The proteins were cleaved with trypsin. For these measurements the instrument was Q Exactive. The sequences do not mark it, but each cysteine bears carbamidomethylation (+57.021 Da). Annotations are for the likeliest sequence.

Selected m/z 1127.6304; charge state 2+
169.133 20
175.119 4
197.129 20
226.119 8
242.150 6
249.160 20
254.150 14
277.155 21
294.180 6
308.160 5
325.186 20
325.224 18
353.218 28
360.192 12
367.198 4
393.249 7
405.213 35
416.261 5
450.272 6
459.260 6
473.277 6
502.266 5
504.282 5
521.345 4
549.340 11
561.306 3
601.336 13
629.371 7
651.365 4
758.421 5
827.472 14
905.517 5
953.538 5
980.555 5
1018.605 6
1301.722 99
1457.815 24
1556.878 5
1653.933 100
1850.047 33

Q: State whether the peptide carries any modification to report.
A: None to report.

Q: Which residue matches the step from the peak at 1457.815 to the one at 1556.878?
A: Measured gap 99.063 versus residue mass 99.068: a match to valine (V).

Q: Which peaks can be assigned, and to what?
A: 169.13 int PV-CO | 175.12 y1+ | 197.13 int PV | 226.12 int QP | 242.15 int LQ | 249.16 a2+ | 254.15 int PVG | 277.16 b2+ | 294.18 int PVP | 325.19 int QPV | 353.22 int VPVG | 393.25 int PVPV | 405.21 b3+ | 416.26 y4+ | 450.27 int PVPVG | 502.27 b4+ | 549.34 int PVPVGV | 601.34 b5+ | 629.37 y7+ | 651.37 y13++ | 827.47 y17++ | 905.52 y9+ | 953.54 b9+ | 980.56 y20-H2O++ | 1018.61 y10+ | 1301.72 y13+ | 1457.82 y15+ | 1556.88 y16+ | 1653.93 y17+ | 1850.05 y19+

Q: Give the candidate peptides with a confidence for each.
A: {"YLQPVPVGVPGELYIGGVGLAR": "99%"}

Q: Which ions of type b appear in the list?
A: b2, b3, b4, b5 and b9.

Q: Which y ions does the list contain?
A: y1, y4, y7, y9, y10, y13, y15, y16, y17 and y19.